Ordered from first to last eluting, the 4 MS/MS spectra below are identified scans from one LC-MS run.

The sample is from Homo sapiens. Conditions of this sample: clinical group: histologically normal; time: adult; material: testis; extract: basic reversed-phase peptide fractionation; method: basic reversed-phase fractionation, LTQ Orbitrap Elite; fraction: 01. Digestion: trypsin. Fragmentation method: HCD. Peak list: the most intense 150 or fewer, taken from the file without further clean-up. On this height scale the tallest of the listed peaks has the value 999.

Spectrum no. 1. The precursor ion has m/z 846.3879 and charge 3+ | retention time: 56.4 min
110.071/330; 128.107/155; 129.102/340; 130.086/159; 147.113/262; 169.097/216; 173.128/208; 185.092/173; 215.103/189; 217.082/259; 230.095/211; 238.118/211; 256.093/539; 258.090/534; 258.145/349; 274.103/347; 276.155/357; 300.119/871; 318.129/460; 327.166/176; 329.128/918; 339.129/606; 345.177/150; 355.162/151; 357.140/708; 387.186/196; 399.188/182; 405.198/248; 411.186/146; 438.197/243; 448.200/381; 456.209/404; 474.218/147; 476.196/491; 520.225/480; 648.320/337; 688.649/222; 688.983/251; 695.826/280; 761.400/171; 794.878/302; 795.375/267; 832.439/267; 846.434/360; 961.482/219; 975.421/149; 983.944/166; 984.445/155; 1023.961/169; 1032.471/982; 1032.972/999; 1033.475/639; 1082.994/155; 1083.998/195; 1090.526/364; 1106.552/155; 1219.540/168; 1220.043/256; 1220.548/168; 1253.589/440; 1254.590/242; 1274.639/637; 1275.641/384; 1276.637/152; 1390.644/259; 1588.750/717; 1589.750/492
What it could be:
* VN[Deamidated]GTTPC[Carbamidomethyl]AFPTHYEEALKDEEK: 0.99
Labelled peaks:
147.113 y1+
276.155 y2+
405.198 y3+
520.225 y4+
648.320 y5+
761.400 y6+
832.439 y7+
961.482 y8+
1090.526 y9+
1253.589 y10+
1390.644 y11+
695.826 y11++
1588.750 y13+
794.878 y13++
983.944 y16++
1032.471 y17++
1082.994 y18++
1219.540 y21++
215.103 b2+
474.218 b5+
129.102 y1-H2O+
130.086 y1-NH3+
258.145 y2-H2O+
387.186 y3-H2O+
1023.961 y17-NH3++
355.162 b4-H2O+
456.209 b5-H2O+
230.095 int PC[Carbamidomethyl]-CO
256.093 int N[Deamidated]GT-H2O
258.090 int PC[Carbamidomethyl]
274.103 int N[Deamidated]GT
329.128 int PC[Carbamidomethyl]A
476.196 int PC[Carbamidomethyl]AF
110.071 immonium H
795.375 y13++ iso1
984.445 y16++ iso1
1032.972 y17++ iso1
1033.475 y17++ iso2
1220.043 y21++ iso1
1220.548 y21++ iso2
1254.590 y10+ iso1
1589.750 y13+ iso1

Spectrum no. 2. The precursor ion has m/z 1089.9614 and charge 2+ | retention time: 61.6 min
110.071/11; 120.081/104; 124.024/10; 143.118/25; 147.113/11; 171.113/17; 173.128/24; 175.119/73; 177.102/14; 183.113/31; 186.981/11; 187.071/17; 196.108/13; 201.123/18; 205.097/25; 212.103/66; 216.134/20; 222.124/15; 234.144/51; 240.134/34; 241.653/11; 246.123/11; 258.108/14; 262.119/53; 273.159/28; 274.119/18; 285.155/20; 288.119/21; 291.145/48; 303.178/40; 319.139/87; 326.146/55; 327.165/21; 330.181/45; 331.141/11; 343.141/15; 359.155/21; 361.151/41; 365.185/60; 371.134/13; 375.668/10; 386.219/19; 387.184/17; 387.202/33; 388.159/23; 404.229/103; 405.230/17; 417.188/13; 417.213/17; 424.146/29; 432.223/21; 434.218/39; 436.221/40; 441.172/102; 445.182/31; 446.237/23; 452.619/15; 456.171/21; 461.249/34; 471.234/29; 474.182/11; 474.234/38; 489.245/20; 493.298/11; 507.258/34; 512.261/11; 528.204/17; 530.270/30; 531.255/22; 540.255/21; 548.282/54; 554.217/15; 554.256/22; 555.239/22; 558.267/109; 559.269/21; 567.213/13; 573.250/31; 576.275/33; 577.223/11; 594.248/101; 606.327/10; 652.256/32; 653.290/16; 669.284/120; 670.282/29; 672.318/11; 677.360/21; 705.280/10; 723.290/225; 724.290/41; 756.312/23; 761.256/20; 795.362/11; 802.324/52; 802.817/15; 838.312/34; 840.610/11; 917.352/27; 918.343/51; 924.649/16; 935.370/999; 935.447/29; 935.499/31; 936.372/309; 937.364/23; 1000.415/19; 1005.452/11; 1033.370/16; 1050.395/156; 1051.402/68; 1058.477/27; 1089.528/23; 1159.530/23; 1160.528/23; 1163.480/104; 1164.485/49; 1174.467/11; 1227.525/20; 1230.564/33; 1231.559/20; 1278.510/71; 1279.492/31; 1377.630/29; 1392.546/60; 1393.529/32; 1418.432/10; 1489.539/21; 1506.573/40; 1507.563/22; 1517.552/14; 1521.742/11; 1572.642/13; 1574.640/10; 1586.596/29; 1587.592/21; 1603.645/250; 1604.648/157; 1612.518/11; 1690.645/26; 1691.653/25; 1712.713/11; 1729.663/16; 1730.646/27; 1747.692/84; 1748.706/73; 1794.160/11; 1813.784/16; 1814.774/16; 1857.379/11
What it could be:
* GGFGLGSPNNDLDPDEC[Carbamidomethyl]MQR: 0.99
Labelled peaks:
175.119 y1+
303.178 y2+
434.218 y3+
594.248 y4+
723.290 y5+
838.312 y6+
935.370 y7+
1050.395 y8+
1163.480 y9+
1278.510 y10+
1392.546 y11+
1603.645 y13+
802.324 y13++
1747.692 y15+
262.119 b3+
319.139 b4+
432.223 b5+
489.245 b6+
576.275 b7+
417.188 y3-NH3+
577.223 y4-NH3+
705.280 y5-H2O+
917.352 y7-H2O+
918.343 y7-NH3+
1033.370 y8-NH3+
471.234 b6-H2O+
558.267 b7-H2O+
1227.525 b13-NH3+
291.145 a4+
404.229 a5+
461.249 a6+
548.282 a7+
143.118 int GL-CO
171.113 int GL
177.102 int GF-CO
205.097 int GF
212.103 int PN
326.146 int PNN
441.172 int PNND
554.256 int PNNDL
669.284 int PNNDLD
761.256 int PDEC[Carbamidomethyl]MQ
120.081 immonium F
405.230 a5+ iso1
559.269 b7-H2O+ iso1
670.282 int PNNDLD iso1
724.290 y5+ iso1
936.372 y7+ iso1
1051.402 y8+ iso1
1164.485 y9+ iso1
1604.648 y13+ iso1
1748.706 y15+ iso1

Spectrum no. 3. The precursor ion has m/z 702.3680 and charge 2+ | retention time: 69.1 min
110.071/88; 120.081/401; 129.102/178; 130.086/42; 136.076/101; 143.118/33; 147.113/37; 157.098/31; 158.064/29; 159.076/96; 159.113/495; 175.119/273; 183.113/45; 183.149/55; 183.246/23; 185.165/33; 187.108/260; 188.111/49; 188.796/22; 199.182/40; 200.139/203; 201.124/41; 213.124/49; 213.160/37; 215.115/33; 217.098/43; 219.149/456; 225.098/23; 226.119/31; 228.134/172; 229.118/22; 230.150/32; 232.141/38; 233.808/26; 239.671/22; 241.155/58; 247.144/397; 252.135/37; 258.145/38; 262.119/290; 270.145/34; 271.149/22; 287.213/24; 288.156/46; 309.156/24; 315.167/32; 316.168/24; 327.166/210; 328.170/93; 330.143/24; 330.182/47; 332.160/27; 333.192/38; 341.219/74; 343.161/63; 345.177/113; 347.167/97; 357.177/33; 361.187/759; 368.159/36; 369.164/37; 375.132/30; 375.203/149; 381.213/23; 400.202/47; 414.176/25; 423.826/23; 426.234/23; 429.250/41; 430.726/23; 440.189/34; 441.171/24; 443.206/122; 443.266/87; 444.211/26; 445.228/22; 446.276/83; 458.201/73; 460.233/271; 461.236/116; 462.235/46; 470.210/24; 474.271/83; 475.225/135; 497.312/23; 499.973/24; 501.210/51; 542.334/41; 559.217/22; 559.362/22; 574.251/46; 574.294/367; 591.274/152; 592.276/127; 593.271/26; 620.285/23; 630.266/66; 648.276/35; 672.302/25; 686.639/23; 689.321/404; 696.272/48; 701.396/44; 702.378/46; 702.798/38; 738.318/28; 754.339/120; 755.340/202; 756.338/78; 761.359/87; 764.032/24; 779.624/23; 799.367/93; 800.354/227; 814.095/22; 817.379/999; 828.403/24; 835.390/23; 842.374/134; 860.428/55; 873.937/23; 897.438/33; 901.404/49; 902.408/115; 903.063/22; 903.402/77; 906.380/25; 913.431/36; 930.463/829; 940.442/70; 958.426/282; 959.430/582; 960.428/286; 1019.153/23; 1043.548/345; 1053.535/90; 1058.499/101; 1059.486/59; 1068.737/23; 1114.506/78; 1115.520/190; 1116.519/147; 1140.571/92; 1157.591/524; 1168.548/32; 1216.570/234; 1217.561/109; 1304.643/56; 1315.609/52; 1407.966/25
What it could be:
* VFNLIQDVQGDR: 0.99
Labelled peaks:
175.119 y1+
347.167 y3+
475.225 y4+
574.294 y5+
689.321 y6+
817.379 y7+
930.463 y8+
1043.548 y9+
1157.591 y10+
247.144 b2+
361.187 b3+
474.271 b4+
330.143 y3-NH3+
458.201 y4-NH3+
799.367 y7-H2O+
800.354 y7-NH3+
913.431 y8-NH3+
1140.571 y10-NH3+
219.149 a2+
333.192 a3+
446.276 a4+
200.139 int NL-CO
228.134 int NL
262.119 int FN
341.219 int NLI
343.161 int QDV
357.177 int IQD
375.203 int FNL
120.081 immonium F

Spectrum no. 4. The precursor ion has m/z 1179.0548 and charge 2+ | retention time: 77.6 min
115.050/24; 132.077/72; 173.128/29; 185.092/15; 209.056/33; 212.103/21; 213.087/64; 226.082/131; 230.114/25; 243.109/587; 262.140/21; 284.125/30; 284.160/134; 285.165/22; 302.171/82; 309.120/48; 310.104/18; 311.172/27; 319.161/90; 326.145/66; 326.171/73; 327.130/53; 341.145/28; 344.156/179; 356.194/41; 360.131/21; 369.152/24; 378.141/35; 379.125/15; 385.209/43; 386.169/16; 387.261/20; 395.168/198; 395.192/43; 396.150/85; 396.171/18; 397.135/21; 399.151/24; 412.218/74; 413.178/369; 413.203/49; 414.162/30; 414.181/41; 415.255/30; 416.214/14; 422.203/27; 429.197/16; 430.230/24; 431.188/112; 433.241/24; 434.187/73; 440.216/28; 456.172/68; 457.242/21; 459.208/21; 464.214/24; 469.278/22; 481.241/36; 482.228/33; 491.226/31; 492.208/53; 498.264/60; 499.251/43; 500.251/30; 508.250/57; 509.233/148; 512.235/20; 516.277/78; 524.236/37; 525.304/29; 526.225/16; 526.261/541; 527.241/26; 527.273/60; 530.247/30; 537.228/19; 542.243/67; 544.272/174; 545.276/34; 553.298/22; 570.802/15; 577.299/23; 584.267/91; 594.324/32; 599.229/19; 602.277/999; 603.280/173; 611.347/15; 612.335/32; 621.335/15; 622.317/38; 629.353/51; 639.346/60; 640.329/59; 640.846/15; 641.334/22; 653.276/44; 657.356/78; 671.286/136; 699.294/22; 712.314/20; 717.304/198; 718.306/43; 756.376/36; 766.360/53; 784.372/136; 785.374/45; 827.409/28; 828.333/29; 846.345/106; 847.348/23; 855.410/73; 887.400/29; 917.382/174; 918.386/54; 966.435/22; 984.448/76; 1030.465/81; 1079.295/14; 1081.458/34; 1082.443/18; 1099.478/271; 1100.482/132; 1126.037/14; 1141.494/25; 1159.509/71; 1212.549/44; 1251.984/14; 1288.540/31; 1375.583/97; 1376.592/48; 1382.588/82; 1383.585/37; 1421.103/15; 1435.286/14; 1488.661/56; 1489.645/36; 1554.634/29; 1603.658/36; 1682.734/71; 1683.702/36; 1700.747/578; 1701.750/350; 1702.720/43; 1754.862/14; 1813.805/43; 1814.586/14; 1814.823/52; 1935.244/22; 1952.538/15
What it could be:
* NQTSLIPDLSEELAEDPADGDK: 0.99
Labelled peaks:
262.140 y2+
319.161 y3+
434.187 y4+
602.277 y6+
717.304 y7+
846.345 y8+
917.382 y9+
1030.465 y10+
1159.509 y11+
1288.540 y12+
1375.583 y13+
1488.661 y14+
1700.747 y16+
243.109 b2+
344.156 b3+
431.188 b4+
544.272 b5+
657.356 b6+
584.267 y6-H2O+
699.294 y7-H2O+
828.333 y8-H2O+
1141.494 y11-H2O+
1682.734 y16-H2O+
226.082 b2-NH3+
326.145 b3-H2O+
327.130 b3-NH3+
413.178 b4-H2O+
414.162 b4-NH3+
526.261 b5-H2O+
527.241 b5-NH3+
639.346 b6-H2O+
640.329 b6-NH3+
516.277 a5+
185.092 int PD-CO
212.103 int QT-H2O
213.087 int PD
230.114 int QT
284.125 int DPA
284.160 int TSL-H2O
302.171 int TSL
326.171 int IPD
341.145 int PADG
399.151 int DPAD
413.203 int PDLS
415.255 int TSLI
429.197 int LAED
430.230 int QTSL
456.172 int PADGD
459.208 int LSEE
542.243 int PDLSE
671.286 int PDLSEE
285.165 int TSL-H2O iso1
414.181 b4-H2O+ iso1
545.276 b5+ iso1
603.280 y6+ iso1
641.334 b6-NH3+ iso1
718.306 y7+ iso1
847.348 y8+ iso1
918.386 y9+ iso1
1376.592 y13+ iso1
1701.750 y16+ iso1